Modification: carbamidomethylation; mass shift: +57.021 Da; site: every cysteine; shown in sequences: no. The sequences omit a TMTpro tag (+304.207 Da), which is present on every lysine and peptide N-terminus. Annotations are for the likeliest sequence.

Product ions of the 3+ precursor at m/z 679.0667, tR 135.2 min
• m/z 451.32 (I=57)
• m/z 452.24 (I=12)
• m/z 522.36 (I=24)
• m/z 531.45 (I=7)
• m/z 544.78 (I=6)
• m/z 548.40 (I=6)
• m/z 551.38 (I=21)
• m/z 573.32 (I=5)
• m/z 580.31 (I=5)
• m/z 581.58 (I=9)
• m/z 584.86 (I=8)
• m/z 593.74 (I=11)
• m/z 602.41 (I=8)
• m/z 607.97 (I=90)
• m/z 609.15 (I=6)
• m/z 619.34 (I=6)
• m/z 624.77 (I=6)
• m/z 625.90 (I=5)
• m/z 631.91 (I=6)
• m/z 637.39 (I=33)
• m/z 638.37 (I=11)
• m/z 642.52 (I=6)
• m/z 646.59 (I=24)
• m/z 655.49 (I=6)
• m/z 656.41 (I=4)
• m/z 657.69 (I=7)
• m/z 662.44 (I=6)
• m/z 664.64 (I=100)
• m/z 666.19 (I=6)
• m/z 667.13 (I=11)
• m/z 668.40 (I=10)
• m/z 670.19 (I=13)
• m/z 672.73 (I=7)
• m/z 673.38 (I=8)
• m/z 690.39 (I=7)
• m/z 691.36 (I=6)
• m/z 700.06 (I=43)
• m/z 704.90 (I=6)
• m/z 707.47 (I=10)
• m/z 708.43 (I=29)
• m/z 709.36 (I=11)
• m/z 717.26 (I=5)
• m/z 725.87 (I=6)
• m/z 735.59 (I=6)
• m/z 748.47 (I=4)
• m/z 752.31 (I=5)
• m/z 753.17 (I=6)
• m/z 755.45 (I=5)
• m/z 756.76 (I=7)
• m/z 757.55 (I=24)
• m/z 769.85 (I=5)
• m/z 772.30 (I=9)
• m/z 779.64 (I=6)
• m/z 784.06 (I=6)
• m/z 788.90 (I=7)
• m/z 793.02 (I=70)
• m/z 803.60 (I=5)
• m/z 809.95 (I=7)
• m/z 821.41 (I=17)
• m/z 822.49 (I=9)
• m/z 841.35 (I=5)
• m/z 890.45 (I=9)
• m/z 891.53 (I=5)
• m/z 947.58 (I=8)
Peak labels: 451.32 (y1 +K); 522.36 (y2 +A); 637.39 (y3 +D); 708.43 (y4 +A); 821.41 (y5 +L); 573.32 (y9^2); 531.45 (b2 +LL); 602.41 (b3 +A); 890.45 (b6 +AGC); 947.58 (b7 +G); 551.38 (b9^2 +PG); 607.97 (b10^2 +L); 664.64 (b11^2 +L); 700.06 (b12^2 +A); 757.55 (b13^2 +D); 793.02 (b14^2 +A); 619.34 (y3-H2O); 690.39 (y4-H2O); 452.24 (y1+i); 638.37 (y3+i); 709.36 (y4+i); 822.49 (y5+i); 891.53 (b6+i)
Potential peptides:
* LLAAGCGPGLLADAK, probability 99%
PTMs: only the fixed ones
Precursor error: -0.5 ppm
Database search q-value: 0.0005
Protein: Phagosome assembly factor 1 (PHAF1, Q9BSU1)
Taxon: Homo sapiens

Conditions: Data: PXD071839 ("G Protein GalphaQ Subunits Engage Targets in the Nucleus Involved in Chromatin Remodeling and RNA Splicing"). The sample was obtained from Homo sapiens. The sample: strain: HEK293A; material: cells; extract: streptavidin pulldown of biotinylated proteins; multiplexed conditions: Galphaq(Q209L)-TurboID, Galphaq(wild type)-TurboID, TurboID-CaaX control. The digestion used trypsin. The mass spectrometer used was Orbitrap Fusion, with CID as the fragmentation method. Low-resolution MS/MS; allow 0.5 m/z on fragment masses.